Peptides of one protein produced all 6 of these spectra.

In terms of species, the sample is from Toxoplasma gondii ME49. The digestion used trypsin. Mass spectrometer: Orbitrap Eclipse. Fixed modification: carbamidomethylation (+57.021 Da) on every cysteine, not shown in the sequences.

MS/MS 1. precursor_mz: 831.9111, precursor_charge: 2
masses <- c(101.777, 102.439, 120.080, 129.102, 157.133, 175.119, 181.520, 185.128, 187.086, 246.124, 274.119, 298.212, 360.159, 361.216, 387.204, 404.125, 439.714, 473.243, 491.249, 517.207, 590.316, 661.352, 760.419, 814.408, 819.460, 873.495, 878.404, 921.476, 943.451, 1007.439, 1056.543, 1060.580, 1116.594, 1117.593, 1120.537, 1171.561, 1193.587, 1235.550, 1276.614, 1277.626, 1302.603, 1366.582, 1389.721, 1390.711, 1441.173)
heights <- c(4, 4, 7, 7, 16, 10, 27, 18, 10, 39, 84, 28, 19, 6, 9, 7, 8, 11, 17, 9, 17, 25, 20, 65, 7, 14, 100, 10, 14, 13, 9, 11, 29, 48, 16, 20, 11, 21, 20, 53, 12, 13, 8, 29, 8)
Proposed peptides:
1) SWLCGGEIVAVQESK (near certain)
Peak annotations:
129.102	y(1)-H2O
246.124	a(2)
274.119	b(2)
387.204	b(3)
404.125	internal CGGE
473.243	y(4)-H2O
491.249	y(4)
590.316	y(5)
661.352	y(6)
760.419	y(7)
873.495	y(8)
1116.594	y(11)
1276.614	y(12)
1389.721	y(13)

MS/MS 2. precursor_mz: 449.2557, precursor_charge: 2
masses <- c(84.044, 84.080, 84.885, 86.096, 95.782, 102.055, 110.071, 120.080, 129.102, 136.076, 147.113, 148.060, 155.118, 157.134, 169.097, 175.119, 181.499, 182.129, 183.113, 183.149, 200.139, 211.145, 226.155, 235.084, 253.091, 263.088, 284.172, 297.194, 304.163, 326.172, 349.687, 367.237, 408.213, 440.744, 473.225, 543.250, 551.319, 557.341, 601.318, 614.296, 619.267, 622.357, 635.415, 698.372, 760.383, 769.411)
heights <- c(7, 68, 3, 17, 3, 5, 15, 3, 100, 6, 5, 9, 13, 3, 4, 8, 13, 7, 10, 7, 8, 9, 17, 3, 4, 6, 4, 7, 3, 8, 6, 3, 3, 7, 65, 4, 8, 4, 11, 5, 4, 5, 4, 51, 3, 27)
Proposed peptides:
1) KAPKPLDE (near certain)
Peak annotations:
84.044	E-H2O immonium
84.080	K-NH3 immonium
86.096	L/I immonium
102.055	E immonium
148.060	y(1)
169.097	internal AP
182.129	b(2)-H2O
183.113	b(2)-NH3
183.149	internal PL-CO
200.139	b(2)
211.145	internal PL
226.155	internal PK
263.088	y(2)
297.194	b(3)
326.172	internal PLD
349.687	y(6) 2+
440.744	precursor-NH3 2+
473.225	y(4)
551.319	internal PKPLD
601.318	y(5)
635.415	b(6)
698.372	y(6)
769.411	y(7)

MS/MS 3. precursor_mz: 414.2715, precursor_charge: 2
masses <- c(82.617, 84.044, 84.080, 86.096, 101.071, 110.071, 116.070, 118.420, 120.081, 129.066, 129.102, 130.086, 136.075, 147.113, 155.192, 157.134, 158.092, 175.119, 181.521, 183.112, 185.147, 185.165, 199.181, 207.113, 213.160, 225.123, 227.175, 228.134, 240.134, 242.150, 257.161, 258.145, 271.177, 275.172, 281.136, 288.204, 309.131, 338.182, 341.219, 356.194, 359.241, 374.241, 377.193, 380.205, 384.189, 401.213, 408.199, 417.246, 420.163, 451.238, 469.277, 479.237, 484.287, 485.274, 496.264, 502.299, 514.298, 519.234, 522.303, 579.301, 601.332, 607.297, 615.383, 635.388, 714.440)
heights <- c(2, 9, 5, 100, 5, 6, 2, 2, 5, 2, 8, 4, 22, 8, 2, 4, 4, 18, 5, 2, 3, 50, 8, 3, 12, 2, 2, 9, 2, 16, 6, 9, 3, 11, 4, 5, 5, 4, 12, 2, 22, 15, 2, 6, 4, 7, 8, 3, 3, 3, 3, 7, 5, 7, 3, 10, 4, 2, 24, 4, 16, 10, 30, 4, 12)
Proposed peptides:
1) LVIQVQK (near certain)
Peak annotations:
84.044	Q-NH3 immonium
84.080	K-NH3 immonium
86.096	L/I immonium
101.071	Q immonium
129.102	y(1)-H2O
130.086	y(1)-NH3
147.113	y(1)
185.165	a(2)
213.160	b(2)
228.134	internal QV
242.150	internal IQ
257.161	y(2)-H2O
258.145	y(2)-NH3
275.172	y(2)
341.219	internal VIQ
356.194	internal QVQ
374.241	y(3)
469.277	internal IQVQ
484.287	y(4)-H2O
485.274	y(4)-NH3
502.299	y(4)
615.383	y(5)

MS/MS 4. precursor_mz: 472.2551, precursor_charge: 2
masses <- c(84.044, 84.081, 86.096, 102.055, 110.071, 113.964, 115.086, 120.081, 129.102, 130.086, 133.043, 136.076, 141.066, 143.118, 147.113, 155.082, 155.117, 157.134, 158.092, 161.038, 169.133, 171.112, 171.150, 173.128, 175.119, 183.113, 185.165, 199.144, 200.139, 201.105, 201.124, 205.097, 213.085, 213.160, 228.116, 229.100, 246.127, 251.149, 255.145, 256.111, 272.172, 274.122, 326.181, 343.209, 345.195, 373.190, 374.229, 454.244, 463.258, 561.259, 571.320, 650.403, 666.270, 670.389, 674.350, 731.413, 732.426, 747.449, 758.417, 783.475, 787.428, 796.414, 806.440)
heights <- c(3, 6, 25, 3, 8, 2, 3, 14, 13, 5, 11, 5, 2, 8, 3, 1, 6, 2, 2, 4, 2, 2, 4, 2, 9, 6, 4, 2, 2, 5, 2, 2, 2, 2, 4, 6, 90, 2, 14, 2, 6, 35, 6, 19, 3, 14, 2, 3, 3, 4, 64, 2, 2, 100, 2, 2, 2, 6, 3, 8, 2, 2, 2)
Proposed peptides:
1) CLVVEAPR (near certain)
Peak annotations:
84.044	E-H2O immonium
86.096	L/I immonium
102.055	E immonium
133.043	a(1)
158.092	y(1)-NH3
171.150	internal VV-CO
175.119	y(1)
185.165	internal LV-CO
199.144	internal VV
213.160	internal LV
228.116	y(4)-NH3 2+
246.127	a(2)
255.145	y(2)-NH3
256.111	b(2)-H2O
272.172	y(2)
274.122	b(2)
326.181	y(3)-NH3
343.209	y(3)
345.195	a(3)
373.190	b(3)
454.244	b(4)-H2O
571.320	y(5)
670.389	y(6)
783.475	y(7)

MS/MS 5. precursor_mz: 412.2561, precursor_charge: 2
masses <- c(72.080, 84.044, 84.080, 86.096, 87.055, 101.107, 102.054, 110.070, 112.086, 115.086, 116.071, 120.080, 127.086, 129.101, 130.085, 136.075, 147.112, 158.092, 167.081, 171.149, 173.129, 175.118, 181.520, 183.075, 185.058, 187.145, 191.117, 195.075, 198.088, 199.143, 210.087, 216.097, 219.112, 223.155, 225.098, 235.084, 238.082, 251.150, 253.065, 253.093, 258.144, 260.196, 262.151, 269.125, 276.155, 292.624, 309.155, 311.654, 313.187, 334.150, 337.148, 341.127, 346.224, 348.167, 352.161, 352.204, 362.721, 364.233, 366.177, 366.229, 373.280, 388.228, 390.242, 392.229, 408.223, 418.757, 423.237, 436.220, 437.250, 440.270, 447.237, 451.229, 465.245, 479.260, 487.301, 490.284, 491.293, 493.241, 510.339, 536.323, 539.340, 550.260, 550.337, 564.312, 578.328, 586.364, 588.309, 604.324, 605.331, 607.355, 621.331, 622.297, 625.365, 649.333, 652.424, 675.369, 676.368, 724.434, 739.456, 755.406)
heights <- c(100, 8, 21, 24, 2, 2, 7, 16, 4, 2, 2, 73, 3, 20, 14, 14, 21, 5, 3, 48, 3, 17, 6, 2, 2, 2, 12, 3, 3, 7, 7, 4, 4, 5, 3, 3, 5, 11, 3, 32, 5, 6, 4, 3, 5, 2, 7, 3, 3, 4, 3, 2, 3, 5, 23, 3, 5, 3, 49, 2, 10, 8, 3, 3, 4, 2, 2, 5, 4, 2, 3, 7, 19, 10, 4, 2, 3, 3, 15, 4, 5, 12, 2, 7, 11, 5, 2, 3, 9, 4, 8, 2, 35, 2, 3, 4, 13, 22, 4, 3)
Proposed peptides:
1) VVDHLLK (near certain)
Peak annotations:
72.080	V immonium
84.080	K-NH3 immonium
86.096	L/I immonium
101.107	K immonium
110.070	H immonium
129.101	y(1)-H2O
130.085	y(1)-NH3
147.112	y(1)
171.149	a(2)
199.143	b(2)
260.196	y(2)
313.187	y(5) 2+
352.161	internal VDH
362.721	y(6) 2+
364.233	internal HLL
366.177	internal DHL
373.280	y(3)
423.237	a(4)
451.229	b(4)
465.245	internal VDHL
479.260	internal DHLL
510.339	y(4)
564.312	b(5)
607.355	y(5)-H2O
625.365	y(5)
724.434	y(6)

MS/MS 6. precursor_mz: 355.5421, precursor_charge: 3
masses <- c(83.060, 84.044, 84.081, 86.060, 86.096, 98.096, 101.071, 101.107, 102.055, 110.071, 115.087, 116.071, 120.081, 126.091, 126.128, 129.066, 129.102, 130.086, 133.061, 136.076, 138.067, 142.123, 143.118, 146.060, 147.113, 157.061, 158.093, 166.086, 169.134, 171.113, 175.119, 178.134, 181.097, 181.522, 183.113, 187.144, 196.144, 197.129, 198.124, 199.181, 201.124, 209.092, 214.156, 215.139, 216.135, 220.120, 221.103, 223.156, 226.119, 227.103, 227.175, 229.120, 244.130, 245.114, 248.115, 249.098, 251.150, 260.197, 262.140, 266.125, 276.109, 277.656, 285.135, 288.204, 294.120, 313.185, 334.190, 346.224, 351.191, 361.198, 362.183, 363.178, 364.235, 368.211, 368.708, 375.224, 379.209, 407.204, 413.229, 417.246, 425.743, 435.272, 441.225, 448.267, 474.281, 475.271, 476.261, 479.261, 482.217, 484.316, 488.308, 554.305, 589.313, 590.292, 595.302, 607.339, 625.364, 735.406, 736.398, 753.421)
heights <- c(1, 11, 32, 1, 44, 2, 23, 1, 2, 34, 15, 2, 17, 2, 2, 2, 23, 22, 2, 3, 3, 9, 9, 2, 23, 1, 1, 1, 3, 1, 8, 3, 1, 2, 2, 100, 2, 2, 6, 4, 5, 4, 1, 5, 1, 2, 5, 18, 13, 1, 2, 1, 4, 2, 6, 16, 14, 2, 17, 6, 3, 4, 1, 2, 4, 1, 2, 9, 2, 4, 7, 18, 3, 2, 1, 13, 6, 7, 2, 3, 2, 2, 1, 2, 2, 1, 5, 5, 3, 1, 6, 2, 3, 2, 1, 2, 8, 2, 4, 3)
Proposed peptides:
1) TLPQHILDK (near certain)
Peak annotations:
84.044	Q-NH3 immonium
84.081	K-NH3 immonium
86.096	L/I immonium
101.071	Q immonium
101.107	K immonium
110.071	H immonium
129.102	y(1)-H2O
130.086	y(1)-NH3
147.113	y(1)
187.144	a(2)
197.129	b(2)-H2O
198.124	internal PQ-CO
199.181	internal IL-CO
201.124	internal LD-CO
215.139	b(2)
223.156	internal HI-CO
226.119	internal PQ
227.175	internal IL
229.120	internal LD
244.130	y(2)-H2O
245.114	y(2)-NH3
251.150	internal HI
262.140	y(2)
266.125	internal QH
313.185	y(5) 2+
363.178	internal PQH
364.235	internal HIL
368.211	y(6)-H2O 2+
368.708	y(6)-NH3 2+
375.224	y(3)
379.209	internal QHI
425.743	y(7) 2+
476.261	internal LPQH
479.261	internal HILD
488.308	y(4)
625.364	y(5)
736.398	y(6)-NH3
753.421	y(6)

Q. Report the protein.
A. Polypeptide n-acetylgalactosaminyltransferase 12, putative (TGME49_258770, A0A125YYQ7).

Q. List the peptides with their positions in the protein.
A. VVDHLLK (129-135), TLPQHILDK (204-212), SWLCGGEIVAVQESK (348-362), LVIQVQK (379-385), CLVVEAPR (592-599), KAPKPLDE (685-692).

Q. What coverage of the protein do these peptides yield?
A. Coverage 8% (54/692 residues).